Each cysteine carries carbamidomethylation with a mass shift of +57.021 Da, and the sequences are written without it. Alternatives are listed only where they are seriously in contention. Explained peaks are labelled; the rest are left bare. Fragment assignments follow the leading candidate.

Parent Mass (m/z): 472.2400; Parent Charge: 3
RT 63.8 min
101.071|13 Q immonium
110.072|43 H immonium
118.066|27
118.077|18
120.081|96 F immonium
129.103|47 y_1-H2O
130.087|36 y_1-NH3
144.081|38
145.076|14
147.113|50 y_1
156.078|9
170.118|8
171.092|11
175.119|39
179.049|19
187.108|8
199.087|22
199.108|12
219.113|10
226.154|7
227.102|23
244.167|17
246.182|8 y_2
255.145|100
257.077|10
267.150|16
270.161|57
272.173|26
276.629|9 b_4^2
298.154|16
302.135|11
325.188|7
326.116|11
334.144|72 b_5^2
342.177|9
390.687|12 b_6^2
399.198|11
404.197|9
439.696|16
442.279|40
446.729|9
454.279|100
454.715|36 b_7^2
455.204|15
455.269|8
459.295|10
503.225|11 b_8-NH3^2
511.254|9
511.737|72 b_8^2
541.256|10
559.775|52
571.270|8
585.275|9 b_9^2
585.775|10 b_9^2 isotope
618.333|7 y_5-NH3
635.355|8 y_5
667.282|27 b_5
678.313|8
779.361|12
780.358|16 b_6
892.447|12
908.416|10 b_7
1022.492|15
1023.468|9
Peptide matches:
1. HREEDIQNFVK, very strong, 99%
Calculated monoisotopic mass: 1413.7001 Da
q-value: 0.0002
Protein's organism: Gallus gallus
Cleavage: one end was not made by the enzyme
Stretches of unproven order: H1-E4

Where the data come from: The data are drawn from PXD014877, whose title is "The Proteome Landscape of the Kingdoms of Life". Sample details: organism: Gallus gallus; fraction: high-pH fraction 7. Proteins were digested with trypsin. Instrument used: Q Exactive. Fragmentation used: HCD.